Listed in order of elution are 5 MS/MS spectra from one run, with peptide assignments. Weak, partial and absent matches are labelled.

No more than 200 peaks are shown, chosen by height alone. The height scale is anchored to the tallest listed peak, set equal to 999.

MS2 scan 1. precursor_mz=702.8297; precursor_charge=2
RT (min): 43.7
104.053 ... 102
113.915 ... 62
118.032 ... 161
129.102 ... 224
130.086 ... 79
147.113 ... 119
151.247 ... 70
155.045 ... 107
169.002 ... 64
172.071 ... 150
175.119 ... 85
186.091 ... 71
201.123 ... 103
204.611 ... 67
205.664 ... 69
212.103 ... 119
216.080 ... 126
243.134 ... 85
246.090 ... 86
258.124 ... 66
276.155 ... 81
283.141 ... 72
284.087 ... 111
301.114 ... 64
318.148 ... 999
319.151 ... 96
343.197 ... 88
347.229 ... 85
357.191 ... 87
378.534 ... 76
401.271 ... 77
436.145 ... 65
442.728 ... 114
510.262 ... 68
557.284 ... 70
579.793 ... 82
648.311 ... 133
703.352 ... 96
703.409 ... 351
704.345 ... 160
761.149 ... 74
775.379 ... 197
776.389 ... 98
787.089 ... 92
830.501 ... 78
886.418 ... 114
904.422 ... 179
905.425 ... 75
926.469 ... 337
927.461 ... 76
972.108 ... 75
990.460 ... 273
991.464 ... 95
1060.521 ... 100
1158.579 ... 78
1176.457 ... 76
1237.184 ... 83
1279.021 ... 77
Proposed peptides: unknown

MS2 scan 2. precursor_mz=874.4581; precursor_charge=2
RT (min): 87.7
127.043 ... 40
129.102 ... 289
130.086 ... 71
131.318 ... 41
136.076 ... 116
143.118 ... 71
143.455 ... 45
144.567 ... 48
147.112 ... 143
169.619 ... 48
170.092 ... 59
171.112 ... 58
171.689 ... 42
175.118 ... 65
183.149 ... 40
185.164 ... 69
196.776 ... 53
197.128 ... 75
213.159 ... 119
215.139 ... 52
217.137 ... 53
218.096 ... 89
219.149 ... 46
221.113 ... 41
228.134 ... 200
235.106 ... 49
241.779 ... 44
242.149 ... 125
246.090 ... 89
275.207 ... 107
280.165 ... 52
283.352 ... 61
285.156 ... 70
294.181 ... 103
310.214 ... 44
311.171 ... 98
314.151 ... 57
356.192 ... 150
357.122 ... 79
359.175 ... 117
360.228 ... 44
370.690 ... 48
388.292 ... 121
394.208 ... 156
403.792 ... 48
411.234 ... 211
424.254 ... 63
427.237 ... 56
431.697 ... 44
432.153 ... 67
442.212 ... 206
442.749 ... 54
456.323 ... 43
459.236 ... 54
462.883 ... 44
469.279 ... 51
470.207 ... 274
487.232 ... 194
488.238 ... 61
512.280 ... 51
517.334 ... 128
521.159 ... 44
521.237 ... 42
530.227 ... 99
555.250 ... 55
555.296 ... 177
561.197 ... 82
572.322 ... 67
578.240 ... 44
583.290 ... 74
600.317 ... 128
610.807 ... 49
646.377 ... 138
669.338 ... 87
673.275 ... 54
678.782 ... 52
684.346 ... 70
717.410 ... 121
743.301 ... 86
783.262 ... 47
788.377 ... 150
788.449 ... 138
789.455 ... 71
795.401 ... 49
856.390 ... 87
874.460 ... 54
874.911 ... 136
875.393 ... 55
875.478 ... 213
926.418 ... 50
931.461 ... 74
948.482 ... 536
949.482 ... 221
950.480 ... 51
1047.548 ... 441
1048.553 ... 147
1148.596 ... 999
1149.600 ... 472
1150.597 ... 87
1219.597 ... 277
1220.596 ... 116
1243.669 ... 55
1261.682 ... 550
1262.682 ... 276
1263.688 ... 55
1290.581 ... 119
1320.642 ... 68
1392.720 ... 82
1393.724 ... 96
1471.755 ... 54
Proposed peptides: not identified

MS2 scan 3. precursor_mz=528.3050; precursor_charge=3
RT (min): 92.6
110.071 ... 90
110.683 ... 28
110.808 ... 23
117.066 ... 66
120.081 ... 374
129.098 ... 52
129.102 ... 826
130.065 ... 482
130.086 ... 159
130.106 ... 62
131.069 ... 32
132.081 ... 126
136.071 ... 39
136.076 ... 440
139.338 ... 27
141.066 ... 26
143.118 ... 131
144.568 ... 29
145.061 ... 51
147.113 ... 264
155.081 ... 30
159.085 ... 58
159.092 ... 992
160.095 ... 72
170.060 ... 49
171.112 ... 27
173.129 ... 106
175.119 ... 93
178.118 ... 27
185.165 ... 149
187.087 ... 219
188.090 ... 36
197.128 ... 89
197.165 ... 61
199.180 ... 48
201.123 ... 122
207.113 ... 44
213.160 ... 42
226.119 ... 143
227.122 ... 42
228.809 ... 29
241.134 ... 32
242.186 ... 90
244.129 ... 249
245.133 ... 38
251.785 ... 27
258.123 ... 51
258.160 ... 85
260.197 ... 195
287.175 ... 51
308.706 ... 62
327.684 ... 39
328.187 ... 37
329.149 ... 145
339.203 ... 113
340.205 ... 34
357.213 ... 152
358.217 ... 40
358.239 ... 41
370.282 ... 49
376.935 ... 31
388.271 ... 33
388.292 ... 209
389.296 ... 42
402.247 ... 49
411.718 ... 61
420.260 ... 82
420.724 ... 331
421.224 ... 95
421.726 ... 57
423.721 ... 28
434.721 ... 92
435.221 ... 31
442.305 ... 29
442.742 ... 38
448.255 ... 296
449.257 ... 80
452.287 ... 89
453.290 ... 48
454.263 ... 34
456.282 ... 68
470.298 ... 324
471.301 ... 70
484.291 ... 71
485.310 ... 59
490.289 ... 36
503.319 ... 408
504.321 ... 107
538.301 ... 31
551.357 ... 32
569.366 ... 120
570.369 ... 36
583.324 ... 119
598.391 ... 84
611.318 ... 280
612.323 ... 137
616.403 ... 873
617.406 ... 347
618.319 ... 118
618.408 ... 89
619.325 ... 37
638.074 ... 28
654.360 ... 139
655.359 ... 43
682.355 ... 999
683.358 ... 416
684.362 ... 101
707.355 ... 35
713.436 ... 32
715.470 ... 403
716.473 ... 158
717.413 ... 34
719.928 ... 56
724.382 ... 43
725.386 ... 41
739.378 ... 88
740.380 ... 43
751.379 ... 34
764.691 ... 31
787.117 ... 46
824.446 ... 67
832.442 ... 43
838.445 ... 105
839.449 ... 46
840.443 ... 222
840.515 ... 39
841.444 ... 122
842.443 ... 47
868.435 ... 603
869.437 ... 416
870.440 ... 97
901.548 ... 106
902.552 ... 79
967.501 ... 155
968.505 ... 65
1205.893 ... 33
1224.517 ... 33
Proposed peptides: not identified

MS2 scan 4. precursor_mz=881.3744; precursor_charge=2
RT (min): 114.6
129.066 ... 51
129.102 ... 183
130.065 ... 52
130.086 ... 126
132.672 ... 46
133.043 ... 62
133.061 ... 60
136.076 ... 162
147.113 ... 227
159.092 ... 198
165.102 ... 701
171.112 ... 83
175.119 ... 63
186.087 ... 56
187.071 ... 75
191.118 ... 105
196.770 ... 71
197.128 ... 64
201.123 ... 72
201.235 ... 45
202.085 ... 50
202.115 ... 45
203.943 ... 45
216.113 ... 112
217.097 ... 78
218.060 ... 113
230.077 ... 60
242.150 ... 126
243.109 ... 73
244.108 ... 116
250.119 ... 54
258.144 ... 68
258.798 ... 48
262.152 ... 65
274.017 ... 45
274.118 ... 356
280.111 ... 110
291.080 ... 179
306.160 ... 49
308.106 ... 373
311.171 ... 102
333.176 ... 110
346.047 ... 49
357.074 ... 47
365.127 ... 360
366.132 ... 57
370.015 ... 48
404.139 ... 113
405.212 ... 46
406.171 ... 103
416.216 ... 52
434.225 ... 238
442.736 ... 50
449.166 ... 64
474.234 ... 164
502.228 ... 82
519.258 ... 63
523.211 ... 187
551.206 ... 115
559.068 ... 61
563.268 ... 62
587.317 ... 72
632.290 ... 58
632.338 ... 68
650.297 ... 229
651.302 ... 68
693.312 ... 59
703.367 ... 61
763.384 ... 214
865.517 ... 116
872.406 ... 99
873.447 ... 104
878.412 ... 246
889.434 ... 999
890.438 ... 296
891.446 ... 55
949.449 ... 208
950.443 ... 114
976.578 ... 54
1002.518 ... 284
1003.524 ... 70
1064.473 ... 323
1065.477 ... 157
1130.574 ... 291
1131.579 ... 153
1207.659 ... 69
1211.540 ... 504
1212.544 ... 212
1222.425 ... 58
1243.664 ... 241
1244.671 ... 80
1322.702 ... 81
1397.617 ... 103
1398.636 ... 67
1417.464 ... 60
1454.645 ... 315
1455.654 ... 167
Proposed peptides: none found

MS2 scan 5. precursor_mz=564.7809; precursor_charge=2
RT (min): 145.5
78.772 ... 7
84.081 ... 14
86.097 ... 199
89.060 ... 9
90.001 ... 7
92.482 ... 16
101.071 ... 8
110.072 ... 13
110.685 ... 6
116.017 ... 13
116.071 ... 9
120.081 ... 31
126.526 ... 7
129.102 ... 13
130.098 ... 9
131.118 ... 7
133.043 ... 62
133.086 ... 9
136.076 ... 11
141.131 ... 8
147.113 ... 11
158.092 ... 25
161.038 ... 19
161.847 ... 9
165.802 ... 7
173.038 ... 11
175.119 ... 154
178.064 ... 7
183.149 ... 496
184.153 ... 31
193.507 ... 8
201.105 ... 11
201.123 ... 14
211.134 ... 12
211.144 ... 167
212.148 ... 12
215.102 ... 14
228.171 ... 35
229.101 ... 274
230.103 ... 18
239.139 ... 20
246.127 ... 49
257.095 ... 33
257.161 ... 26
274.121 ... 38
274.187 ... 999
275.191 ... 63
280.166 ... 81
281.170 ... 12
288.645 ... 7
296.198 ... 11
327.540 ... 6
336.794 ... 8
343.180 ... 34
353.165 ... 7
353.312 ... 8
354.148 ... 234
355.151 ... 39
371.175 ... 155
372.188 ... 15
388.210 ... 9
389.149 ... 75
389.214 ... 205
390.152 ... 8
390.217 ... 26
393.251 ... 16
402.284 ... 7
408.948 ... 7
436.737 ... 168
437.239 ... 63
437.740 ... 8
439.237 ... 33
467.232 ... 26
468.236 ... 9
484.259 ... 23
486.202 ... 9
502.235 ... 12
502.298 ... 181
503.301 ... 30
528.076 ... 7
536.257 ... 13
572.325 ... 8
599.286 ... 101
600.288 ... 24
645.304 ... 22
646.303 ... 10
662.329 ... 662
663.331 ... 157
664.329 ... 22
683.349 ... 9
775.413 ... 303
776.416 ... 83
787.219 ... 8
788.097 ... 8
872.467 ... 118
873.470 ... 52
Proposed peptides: no peptide assigned

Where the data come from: The sample was prepared from Dicentrarchus labrax. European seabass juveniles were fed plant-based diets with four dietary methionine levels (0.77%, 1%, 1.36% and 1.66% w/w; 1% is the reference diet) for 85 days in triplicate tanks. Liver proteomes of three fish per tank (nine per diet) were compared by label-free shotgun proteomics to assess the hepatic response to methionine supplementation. Experimental condition: material: liver; time: 85 days of feeding. The peptides result from digestion with trypsin. Spectra from Q Exactive.